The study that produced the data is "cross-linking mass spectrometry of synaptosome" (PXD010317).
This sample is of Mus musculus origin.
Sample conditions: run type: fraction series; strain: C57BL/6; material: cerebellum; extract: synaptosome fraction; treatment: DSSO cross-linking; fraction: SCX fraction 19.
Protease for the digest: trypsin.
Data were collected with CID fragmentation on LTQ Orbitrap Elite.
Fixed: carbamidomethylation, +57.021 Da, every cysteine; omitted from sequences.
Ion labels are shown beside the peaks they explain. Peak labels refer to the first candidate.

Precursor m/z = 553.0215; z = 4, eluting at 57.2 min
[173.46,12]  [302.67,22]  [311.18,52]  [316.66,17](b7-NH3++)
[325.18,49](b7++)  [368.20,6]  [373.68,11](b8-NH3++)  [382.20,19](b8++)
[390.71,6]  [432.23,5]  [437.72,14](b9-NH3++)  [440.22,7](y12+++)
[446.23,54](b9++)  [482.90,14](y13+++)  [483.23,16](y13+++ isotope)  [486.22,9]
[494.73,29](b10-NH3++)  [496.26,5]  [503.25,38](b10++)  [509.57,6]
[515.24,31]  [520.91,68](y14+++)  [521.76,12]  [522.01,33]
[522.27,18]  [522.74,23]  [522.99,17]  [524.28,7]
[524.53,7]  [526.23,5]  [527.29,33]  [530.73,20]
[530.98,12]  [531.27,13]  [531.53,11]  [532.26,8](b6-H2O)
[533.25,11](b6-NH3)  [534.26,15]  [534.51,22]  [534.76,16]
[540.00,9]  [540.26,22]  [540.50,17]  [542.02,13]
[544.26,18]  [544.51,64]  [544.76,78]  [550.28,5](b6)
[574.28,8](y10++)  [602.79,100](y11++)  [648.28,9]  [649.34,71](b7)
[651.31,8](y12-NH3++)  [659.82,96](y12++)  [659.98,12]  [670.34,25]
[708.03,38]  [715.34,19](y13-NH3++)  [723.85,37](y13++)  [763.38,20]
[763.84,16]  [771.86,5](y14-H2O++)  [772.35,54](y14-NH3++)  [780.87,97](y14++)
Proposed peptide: GAHVNAVNQNGCTPLHYAASK
ID confidence: 90%
PTMs: only the fixed ones
Theoretical neutral mass: 2208.0494 Da
Organism: Mus musculus